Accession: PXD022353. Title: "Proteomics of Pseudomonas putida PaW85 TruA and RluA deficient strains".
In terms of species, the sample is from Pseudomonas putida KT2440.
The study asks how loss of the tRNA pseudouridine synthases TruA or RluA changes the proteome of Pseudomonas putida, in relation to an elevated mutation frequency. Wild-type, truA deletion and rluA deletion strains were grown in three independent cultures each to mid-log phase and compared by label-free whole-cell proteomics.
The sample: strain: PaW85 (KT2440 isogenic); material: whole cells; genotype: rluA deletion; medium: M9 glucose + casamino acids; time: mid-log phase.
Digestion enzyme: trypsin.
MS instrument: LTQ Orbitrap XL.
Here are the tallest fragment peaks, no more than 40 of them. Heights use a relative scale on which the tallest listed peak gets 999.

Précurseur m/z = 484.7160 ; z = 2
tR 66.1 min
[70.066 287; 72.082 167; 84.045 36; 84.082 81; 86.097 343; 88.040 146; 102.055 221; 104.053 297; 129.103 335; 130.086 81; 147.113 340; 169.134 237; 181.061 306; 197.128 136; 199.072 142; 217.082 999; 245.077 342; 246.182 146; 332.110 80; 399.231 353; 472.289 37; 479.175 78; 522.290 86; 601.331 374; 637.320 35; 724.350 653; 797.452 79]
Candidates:
  DESDEFVK, almost certain, 99%
Modified residues: none | Formula: C41H61N9O18 | Bonds covered: 5 of 7 | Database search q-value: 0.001 | Source protein: 2,3-bisphosphoglycerate-independent phosphoglycerate mutase (gpmI, Q88CX4) | Precursor neutral mass: 967.417 Da | Residues the ladder does not order: D1-E2, E5-F6
Ions assigned: 72.082 = imm V, 84.045 = imm E-H2O, 84.082 = imm K-NH3, 88.040 = a(1)+, 102.055 = imm E, 129.103 = y(1)-H2O+, 130.086 = y(1)-NH3+, 147.113 = y(1)+, 217.082 = a(2)+, 245.077 = b(2)+, 246.182 = y(2)+, 332.110 = b(3)+, 479.175 = int(SDEF), 522.290 = y(4)+, 637.320 = y(5)+, 724.350 = y(6)+